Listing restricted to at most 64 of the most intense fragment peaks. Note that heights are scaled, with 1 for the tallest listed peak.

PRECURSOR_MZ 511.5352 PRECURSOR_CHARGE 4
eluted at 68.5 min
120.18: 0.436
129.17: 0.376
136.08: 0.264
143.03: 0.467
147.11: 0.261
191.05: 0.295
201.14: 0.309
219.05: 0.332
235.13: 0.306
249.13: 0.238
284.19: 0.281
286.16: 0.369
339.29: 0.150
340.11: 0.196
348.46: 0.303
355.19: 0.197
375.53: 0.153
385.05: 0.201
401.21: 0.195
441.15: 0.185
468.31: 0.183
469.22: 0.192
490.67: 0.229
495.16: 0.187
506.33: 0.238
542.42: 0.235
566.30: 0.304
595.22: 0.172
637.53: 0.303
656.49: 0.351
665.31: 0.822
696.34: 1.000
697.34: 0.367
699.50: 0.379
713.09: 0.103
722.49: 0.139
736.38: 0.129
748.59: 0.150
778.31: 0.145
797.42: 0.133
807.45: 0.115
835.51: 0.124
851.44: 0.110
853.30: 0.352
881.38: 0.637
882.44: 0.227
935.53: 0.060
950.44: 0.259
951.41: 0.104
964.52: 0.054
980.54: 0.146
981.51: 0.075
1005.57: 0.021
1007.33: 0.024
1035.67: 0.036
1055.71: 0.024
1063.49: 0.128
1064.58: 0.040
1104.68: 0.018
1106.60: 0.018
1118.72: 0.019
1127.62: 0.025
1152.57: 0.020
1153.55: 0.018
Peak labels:
y6	696.34
b6	665.31
y8	881.38
y2(2+)	143.03
imm F	120.18
y6 isotope	697.34
a5	566.30
y2	284.19
y1	147.11
b9	950.44
y9(2+)	490.67
y8 isotope	882.44
y3	355.19
y8(2+)	441.15
y4	468.31
y9	980.54
b7	778.31
b10	1063.49
b8	835.51
a8 or y7-17	807.45
b9 isotope	951.41
y9 isotope	981.51
b10 isotope	1064.58
Sequence: VPHIFAIGDIVGQPMLAHK, confident
Explained intensity: 48% | Termini: one end was not made by the enzyme | Order taken from the database: V1-A6, G12-Q13, P14-M15

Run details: Digested with trypsin. Fragmentation was carried out by HCD, with Orbitrap Fusion as the instrument. Fragment masses are of low resolution, good to about 0.5 m/z.